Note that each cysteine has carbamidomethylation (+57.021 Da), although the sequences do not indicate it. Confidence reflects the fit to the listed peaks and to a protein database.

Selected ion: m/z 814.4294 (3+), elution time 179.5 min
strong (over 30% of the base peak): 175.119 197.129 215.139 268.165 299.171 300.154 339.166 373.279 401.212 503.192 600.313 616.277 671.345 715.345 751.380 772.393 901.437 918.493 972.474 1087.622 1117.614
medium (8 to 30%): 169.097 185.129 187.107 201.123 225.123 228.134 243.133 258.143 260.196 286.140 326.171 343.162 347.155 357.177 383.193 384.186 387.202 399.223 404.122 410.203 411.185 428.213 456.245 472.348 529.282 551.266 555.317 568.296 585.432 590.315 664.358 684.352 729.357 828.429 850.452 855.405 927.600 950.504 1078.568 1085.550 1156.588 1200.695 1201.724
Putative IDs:
* ALDVVADVAQDVQPAVVSITSTDK (90%)
Formula: C105H177N27O39 | Precursor error: -1.4 ppm | Observed mass: 2440.266 Da
Annotation: 551.266 (y5), 664.358 (y6), 751.380 (y7), 850.452 (y8), 1117.614 (y11), 185.129 (b2), 300.154 (b3), 399.223 (b4), 684.352 (b7)
Probable second peptide in the scan: VSVFAPVELESEALAETAAQPER (3+), giving 175.119 (y1), 187.107 (b2), 401.212 (y3), 600.313 (y5), 671.345 (y6), 772.393 (y7), 901.437 (y8), 972.474 (y9), 1085.550 (y10), 1156.588 (y11)

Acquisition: The origin of the sample is Schistosoma mansoni. Proteins were digested with trypsin.